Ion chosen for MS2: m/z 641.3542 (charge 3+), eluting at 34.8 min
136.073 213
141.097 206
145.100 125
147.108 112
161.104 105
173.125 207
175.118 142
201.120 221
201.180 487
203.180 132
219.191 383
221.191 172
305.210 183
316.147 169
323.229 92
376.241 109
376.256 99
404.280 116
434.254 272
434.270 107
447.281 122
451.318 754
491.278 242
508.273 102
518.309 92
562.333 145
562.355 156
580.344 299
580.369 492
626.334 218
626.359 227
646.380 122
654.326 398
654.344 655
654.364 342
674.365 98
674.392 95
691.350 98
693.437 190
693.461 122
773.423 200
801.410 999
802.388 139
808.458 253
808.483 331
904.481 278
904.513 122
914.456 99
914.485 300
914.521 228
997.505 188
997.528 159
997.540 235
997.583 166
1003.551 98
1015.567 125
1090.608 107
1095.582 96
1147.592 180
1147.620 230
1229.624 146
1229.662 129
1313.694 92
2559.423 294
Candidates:
#1 (+304.21)-EGYFITVDIEK(+304.21) (almost certain, 99%)
Mods: an iTRAQ 8-plex tag on the N-terminus and an iTRAQ 8-plex tag on K11
Error: -13.0 ppm
Backbone bonds with an ion: 9 of 10
Observed mass: 1921.041 Da
Order taken from the database: T6-V7
Peak labels:
136.073 213 imm Y
141.097 206 ?
145.100 125 ?
147.108 112 ?
161.104 105 ?
173.125 207 ?
175.118 142 ?
201.120 221 ?
201.180 487 ?
203.180 132 ?
219.191 383 ?
221.191 172 ?
305.210 183 cleaved tag
316.147 169 ?
323.229 92 ?
376.241 109 ?
376.256 99 ?
404.280 116 ?
434.254 272 b1
434.270 107 ?
447.281 122 ?
451.318 754 y1
491.278 242 b2
508.273 102 ?
518.309 92 ?
562.333 145 ?
562.355 156 y2-H2O
580.344 299 ?
580.369 492 y2
626.334 218 a3
626.359 227 y8-NH3(2+)
646.380 122 ?
654.326 398 ?
654.344 655 b3
654.364 342 ?
674.365 98 ?
674.392 95 ?
691.350 98 ?
693.437 190 y3
693.461 122 ?
773.423 200 ?
801.410 999 b4
802.388 139 ?
808.458 253 ?
808.483 331 y4
904.481 278 ?
904.513 122 ?
914.456 99 ?
914.485 300 b5
914.521 228 ?
997.505 188 ?
997.528 159 b6-H2O
997.540 235 ?
997.583 166 ?
1003.551 98 ?
1015.567 125 ?
1090.608 107 ?
1095.582 96 ?
1147.592 180 ?
1147.620 230 ?
1229.624 146 b8
1229.662 129 ?
1313.694 92 ?
2559.423 294 ?

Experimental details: Sampled organism(s): Arachis hypogaea. Experimental condition: run type: fraction series; material: shell; extract: high-pH reversed-phase peptide fraction; itraq channels: mixed treatment conditions. Digest: trypsin. Tandem mass spectra were obtained on TripleTOF 5600.